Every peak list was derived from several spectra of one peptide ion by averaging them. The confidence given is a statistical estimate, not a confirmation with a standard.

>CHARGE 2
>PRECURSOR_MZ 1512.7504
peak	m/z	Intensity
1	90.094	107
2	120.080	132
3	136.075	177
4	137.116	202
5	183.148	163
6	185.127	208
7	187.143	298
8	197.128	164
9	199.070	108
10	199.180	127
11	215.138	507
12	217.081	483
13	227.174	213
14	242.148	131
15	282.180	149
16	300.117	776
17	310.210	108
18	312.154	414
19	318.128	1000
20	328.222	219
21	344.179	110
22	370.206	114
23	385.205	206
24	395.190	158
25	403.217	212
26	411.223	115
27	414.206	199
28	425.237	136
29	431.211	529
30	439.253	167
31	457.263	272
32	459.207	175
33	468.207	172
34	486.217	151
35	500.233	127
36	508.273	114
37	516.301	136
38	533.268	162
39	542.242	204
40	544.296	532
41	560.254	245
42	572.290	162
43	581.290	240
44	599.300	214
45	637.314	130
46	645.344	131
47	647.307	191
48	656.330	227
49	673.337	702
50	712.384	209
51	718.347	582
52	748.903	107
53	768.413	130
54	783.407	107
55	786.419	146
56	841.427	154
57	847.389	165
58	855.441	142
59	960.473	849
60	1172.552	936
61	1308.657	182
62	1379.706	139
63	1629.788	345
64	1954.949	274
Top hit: TDTLLEISVLPLDSYAK(deam)PDIEAN(deam)YQ(deam)GR (prob. 0.45); alternatively TDTLLEISVLPLDSYAK(deam)PDIEAN(deam)YQGR(cit) (prob. 0.05); alternatively TDTLLEISVLPLDSYAK(deam)PDIEANYQ(deam)GR(cit) (prob. 0.05)
The doubt is over which residue is modified.
Assignments, assuming the first:
immonium Y: 136.075
b2-H2O: 199.070
b2: 217.081
b3-H2O: 300.117
VLP internal: 310.210
b3: 318.128
TLL internal: 328.222
a4: 403.217
b4: 431.211
LPLD internal: 439.253
TLLE internal: 457.263
a5: 516.301
b5: 544.296
a6: 645.344
PLDSYA internal: 647.307
b6: 673.337
b7-H2O: 768.413
b7: 786.419
b8-H2O: 855.441

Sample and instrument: Species: Escherichia coli. The fragmentation method was HCD.